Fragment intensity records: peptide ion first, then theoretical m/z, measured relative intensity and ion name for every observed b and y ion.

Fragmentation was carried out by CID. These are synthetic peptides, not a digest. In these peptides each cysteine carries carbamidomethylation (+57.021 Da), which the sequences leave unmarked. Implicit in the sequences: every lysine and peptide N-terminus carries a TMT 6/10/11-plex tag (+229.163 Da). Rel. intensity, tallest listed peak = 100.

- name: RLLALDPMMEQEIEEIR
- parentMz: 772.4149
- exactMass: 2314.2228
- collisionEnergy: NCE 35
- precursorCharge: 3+
#mz;norm. int.;assignment
288.203;3;y2
342.242;1;b4^2
398.784;3;b5^2
417.246;1;y3
456.297;100;b6^2
504.824;2;b7^2
546.288;3;y4
570.344;5;b8^2
612.439;1;b3
635.864;4;b9^2
659.372;3;y5
683.477;2;b4
700.386;4;b10^2
702.828;4;y11^2
764.415;1;b11^2
788.415;2;y6
796.561;1;b5
828.936;5;b12^2
885.478;1;b13^2
911.588;7;b6
916.473;3;y7
950.000;3;b14^2
1014.521;9;b15^2
1045.516;3;y8
1071.063;1;b16^2
1139.681;1;b8
1176.557;3;y9
1404.650;22;y11
$$$$

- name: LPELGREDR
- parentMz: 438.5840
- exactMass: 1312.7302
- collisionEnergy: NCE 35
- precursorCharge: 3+
#mz;norm. int.;assignment
175.119;24;y1
290.146;22;y2
316.659;2;y5^2
343.254;23;b1
373.201;83;y6^2
419.188;6;y3
448.282;9;b6^2
486.249;14;y8^2
512.803;34;b7^2
569.350;66;b3
570.317;100;b8^2
682.434;4;b4
739.455;1;b5
$$$$

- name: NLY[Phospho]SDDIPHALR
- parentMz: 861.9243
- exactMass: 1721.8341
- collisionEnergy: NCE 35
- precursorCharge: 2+
#mz;norm. int.;assignment
288.203;1;y2
344.213;5;b1
359.240;3;y3
457.297;3;b2
496.299;1;y4
593.352;34;y5
633.779;3;y10^2
682.808;2;b9^2
690.321;2;y11^2
700.327;4;b3
706.436;62;y6
718.326;3;b10^2
774.868;6;b11^2
787.359;4;b4
821.463;100;y7
902.386;22;b5
936.490;2;y8
1017.413;58;b6
1023.522;3;y9
1130.497;23;b7
1266.551;5;y10
1364.609;3;b9
1379.635;4;y11
1435.646;1;b10
1548.730;5;b11
$$$$

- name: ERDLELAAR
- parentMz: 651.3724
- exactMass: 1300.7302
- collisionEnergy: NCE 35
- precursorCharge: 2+
#mz;norm. int.;assignment
246.156;2;y2
317.193;3;y3
359.213;14;b1
372.216;1;b4^2
430.277;80;y4
436.737;9;b5^2
472.270;40;y8^2
493.279;8;b6^2
515.314;24;b2
528.798;18;b7^2
559.320;5;y5
564.317;32;b8^2
630.341;100;b3
672.404;75;y6
743.425;6;b4
787.431;34;y7
872.468;59;b5
943.532;7;y8
985.552;4;b6
1056.589;8;b7
1127.626;47;b8
$$$$